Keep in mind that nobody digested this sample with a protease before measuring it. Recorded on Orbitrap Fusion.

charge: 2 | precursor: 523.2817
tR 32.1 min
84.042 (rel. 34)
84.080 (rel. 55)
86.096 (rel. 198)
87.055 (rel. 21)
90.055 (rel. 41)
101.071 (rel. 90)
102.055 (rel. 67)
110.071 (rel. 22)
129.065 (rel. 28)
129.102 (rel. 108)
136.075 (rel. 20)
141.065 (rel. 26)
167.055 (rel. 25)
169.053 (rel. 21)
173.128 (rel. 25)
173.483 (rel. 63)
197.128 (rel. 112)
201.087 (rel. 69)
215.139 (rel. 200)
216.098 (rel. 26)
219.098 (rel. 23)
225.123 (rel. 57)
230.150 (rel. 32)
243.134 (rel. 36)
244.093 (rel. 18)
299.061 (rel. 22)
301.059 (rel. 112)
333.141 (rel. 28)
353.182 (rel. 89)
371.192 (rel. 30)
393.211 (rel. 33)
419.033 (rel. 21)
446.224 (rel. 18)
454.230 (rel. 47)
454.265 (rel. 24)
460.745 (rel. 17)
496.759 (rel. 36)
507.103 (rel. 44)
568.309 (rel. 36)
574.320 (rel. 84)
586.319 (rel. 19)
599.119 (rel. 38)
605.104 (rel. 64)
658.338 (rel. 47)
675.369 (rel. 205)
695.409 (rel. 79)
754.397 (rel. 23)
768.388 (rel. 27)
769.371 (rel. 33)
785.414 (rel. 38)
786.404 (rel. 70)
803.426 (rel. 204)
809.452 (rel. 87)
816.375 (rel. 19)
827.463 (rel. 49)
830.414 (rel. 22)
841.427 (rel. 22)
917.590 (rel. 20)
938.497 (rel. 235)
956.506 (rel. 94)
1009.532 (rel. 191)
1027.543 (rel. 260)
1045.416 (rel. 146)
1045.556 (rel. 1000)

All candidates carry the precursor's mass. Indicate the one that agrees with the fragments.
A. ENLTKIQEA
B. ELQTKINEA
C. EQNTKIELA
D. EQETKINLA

Final answer: B, ELQTKINEA. Totals of matched b and y ions: 6 for A, 11 for B, 2 for C and 2 for D.

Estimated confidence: very high
Peak annotations:
* 1045.56 = precursor
* 938.50 = b8-H2O
* 675.37 = y6
* 803.43 = y7
* 215.14 = a2
* 86.10 = imm(L/I)
* 956.51 = b8
* 101.07 = imm(Q)
* 353.18 = b3-H2O
* 809.45 = b7-H2O
* 574.32 = y5
* 695.41 = b6-H2O
* 786.40 = y7-NH3
* 201.09 = y2-H2O
* 102.06 = a1
* 225.12 = b2-H2O
* 84.08 = imm(K-NH3)
* 827.46 = b7
* 658.34 = y6-NH3
* 454.23 = b4-H2O
* 90.06 = y1
* 785.41 = y7-H2O
* 243.13 = b2
* 393.21 = y7-H2O++
* 230.15 = internal-TK
* 371.19 = b3
* 333.14 = y3
* 216.10 = internal-NE-CO
* 219.10 = y2
* 87.06 = imm(N)
* 244.09 = internal-NE
* 446.22 = y4